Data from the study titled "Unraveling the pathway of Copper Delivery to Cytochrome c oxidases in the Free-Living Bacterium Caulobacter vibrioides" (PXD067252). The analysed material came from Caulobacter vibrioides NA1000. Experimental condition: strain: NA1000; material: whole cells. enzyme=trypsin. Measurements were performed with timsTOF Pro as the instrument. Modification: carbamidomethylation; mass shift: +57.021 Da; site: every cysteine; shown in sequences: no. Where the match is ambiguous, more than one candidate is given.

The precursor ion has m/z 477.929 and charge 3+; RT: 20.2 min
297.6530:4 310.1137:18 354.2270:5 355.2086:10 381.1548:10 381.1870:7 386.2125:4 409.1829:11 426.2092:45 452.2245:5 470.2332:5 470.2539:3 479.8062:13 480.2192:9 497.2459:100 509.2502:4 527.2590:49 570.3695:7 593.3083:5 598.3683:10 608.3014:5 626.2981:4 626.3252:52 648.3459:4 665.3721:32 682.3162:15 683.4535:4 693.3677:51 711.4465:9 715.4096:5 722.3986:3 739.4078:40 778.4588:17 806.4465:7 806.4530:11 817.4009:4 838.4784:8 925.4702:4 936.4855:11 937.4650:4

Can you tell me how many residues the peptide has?
It has 14 residues.

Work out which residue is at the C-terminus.
K (lysine).

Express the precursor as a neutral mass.
By the relation M = (m/z − 1.00728) × 3, M is 1430.765 Da.

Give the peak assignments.
297.6530 b6²⁺; 310.1137 internal-GDH; 355.2086 y3; 409.1829 b4-NH3; 426.2092 b4; 452.2245 y4-H2O; 470.2332 y4; 480.2192 b5-NH3; 497.2459 b5; 509.2502 y5-H2O; 527.2590 y5; 626.3252 y6; 665.3721 a7; 693.3677 b7; 739.4078 y7; 778.4588 a8; 806.4530 b8; 838.4784 y8

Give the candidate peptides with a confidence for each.
RPGDAPVLVGDHAK
How sure: 0.99
Competing matches: nothing close